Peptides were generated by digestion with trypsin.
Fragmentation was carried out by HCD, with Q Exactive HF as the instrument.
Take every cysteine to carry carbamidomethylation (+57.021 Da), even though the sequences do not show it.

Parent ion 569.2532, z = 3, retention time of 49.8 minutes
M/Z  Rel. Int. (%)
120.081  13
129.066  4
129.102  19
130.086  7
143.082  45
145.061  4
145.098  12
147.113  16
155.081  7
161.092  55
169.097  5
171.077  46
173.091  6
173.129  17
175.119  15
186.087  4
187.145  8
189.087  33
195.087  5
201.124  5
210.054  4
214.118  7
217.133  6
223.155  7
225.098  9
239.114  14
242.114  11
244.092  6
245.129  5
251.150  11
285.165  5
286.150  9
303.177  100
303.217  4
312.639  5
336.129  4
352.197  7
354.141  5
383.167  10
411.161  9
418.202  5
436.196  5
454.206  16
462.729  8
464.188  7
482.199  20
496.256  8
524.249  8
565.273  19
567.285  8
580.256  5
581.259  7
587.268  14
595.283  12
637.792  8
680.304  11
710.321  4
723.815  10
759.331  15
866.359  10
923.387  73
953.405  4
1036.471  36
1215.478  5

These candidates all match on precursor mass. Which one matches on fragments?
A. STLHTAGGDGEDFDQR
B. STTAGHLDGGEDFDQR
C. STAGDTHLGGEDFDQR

Answer: C

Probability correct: 99%
Fragment assignments:
| m/z | ion |
|---|---|
| 120.08 | immonium F |
| 129.07 | internal-AG |
| 145.10 | internal-TA-CO |
| 155.08 | internal-TA-H2O |
| 161.09 | a2 |
| 171.08 | b2-H2O |
| 173.09 | internal-TA |
| 175.12 | y1 |
| 189.09 | b2 |
| 223.16 | internal-HL-CO |
| 239.11 | internal-TH |
| 242.11 | b3-H2O |
| 244.09 | internal-DQ |
| 251.15 | internal-HL |
| 285.17 | y2-H2O |
| 286.15 | y2-NH3 |
| 303.18 | y2 |
| 336.13 | internal-DTH-H2O |
| 352.20 | internal-THL |
| 354.14 | internal-DTH |
| 411.16 | internal-GDTH |
| 418.20 | y3 |
| 565.27 | y4 |
| 587.27 | y10++ |
| 637.79 | y11++ |
| 680.30 | y5 |
| 723.82 | y13++ |
| 759.33 | y14++ |
| 866.36 | y7 |
| 923.39 | y8 |
| 1036.47 | y9 |